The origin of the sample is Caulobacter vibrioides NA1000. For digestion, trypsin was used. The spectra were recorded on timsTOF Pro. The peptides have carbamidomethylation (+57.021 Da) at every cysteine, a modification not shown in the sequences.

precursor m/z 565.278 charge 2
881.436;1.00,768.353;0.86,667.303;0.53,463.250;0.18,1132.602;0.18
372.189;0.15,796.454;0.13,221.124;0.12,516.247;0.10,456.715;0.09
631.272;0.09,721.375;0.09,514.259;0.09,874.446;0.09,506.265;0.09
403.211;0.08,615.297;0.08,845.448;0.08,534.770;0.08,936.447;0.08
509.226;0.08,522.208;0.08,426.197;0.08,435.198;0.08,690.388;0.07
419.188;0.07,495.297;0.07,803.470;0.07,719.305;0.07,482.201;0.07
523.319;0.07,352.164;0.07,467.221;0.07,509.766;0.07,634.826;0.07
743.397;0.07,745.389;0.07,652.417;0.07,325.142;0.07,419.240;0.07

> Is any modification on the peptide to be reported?
Negative.

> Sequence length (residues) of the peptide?
Its length is 9 residues.

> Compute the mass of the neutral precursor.
1128.541 Da, calculated as (m/z − 1.00728) × 2.

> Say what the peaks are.
419.188: y3
667.303: y5
768.353: y6
881.436: y7
463.250: b4

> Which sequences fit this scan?
TFITTFEDR, probability 98%

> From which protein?
Beta-lactamase family protein (CCNA_03183, A0A0H3CE61), residues 485 to 493.

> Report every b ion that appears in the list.
b4.